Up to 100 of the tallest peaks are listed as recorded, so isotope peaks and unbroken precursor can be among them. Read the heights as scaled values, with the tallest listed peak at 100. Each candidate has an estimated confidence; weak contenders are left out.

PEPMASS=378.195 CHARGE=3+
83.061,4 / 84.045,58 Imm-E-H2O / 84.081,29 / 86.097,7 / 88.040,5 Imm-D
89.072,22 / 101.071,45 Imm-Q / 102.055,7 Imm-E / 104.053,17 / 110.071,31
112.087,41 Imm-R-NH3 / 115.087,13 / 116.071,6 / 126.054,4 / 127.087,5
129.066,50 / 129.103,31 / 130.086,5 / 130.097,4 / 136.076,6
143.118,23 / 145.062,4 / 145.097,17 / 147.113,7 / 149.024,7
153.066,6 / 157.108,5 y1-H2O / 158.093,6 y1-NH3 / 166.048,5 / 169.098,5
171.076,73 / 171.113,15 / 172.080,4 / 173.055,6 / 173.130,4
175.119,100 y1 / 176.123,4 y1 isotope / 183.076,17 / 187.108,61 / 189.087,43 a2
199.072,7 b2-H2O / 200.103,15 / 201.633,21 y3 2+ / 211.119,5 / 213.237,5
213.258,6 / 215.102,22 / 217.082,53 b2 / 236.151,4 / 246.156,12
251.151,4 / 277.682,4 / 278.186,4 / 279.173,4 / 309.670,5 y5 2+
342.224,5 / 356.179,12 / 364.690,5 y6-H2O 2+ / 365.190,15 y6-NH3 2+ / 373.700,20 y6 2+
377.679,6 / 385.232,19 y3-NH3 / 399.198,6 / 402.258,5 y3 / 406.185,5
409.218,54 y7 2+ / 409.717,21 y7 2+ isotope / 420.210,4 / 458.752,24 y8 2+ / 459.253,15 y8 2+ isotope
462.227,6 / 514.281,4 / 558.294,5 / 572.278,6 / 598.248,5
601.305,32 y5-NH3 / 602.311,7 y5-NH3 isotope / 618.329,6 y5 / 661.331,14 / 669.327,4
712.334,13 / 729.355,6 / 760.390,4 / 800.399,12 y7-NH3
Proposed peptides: {"TDVAQSEARR": "99%"}
Molecular formula: C44H77N17O18 | Matched intensity: 48% | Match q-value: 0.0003 | Protein match: Outer membrane protein (SAMN04488557_1836, A0A1I7NEL3) | Residues: 199-208 | Observed mass: 1131.563 Da

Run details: Sample: Hyphomicrobium sp. MC8b. Conditions of this sample: strain: MC8b; material: cells; medium: mineral minimal medium; time: exponential phase; genome: PRJEB40967. Digestion protease: trypsin. Which instrument? Q Exactive HF.